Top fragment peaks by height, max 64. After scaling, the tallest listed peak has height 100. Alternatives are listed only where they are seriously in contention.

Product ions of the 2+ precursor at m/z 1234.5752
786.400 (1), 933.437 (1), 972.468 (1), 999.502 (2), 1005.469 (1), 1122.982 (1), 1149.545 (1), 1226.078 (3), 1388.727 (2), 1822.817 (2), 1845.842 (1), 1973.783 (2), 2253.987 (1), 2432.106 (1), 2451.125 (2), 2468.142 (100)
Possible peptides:
#1 ATLSSTSGLDLM[+15.9949]SESGEGEISPQR	low
Precursor neutral mass: 2467.136 Da
Interpreted peaks:
2468.142: p
1226.078: p-NH3 2+
972.468: y9
933.437: b10
786.400: y7

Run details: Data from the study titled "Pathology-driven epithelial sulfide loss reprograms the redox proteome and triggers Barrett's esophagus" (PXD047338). The material is from Homo sapiens. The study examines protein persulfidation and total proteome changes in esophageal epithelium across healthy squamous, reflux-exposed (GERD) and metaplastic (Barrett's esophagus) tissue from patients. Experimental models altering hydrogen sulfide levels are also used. Conditions of this sample: material: esophageal biopsy. Proteins were proteolysed with trypsin. Run on timsTOF Pro 2.